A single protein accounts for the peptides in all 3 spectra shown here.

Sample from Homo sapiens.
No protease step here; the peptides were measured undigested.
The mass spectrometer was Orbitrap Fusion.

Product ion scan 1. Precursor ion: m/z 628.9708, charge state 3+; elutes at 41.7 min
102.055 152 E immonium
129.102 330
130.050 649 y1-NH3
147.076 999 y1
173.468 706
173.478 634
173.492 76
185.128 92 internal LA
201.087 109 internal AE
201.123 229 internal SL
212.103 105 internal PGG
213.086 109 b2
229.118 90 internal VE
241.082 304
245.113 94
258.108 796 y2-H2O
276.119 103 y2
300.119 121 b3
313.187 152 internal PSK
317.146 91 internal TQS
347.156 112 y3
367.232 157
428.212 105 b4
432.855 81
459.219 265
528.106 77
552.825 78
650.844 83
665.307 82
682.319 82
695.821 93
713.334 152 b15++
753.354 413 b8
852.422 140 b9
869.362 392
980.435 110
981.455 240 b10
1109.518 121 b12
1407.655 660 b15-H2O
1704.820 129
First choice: DPSKPGGNVEGATQSLAEQ
Certainty: confident, 99%
Not ruled out: none

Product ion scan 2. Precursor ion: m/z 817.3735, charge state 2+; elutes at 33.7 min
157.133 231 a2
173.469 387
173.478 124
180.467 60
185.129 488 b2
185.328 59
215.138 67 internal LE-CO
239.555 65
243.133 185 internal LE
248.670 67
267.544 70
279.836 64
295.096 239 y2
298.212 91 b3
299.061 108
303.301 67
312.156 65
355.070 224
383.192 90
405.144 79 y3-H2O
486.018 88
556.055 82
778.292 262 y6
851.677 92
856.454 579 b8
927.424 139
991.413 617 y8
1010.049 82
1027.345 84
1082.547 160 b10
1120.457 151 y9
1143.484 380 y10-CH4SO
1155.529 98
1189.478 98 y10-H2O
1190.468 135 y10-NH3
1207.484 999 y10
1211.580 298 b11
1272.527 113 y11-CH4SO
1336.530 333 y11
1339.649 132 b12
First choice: IALESEGRPEEQM[Oxidation]E
Certainty: confident, 99%
Not ruled out: none

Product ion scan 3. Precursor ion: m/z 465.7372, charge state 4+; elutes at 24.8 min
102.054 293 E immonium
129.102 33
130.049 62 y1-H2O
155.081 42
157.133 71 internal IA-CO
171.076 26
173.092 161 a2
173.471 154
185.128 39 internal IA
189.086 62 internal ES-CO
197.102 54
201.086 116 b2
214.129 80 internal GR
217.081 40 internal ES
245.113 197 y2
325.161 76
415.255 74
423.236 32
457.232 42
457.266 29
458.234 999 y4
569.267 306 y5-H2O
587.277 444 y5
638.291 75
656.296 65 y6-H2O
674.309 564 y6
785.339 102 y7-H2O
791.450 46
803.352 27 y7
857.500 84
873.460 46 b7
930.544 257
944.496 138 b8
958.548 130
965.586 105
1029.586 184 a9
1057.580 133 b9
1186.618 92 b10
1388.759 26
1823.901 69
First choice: AEQM[Oxidation]RKIALESEGRPE
Certainty: confident, 99%
Not ruled out: none

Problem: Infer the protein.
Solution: Sequestosome-1 (SQSTM1, Q13501).

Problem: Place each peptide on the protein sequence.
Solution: DPSKPGGNVEGATQSLAEQ (292-310), AEQMRKIALESEGRPE (308-323), IALESEGRPEEQME (314-327).

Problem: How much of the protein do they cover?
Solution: 36 of 440 residues (8%).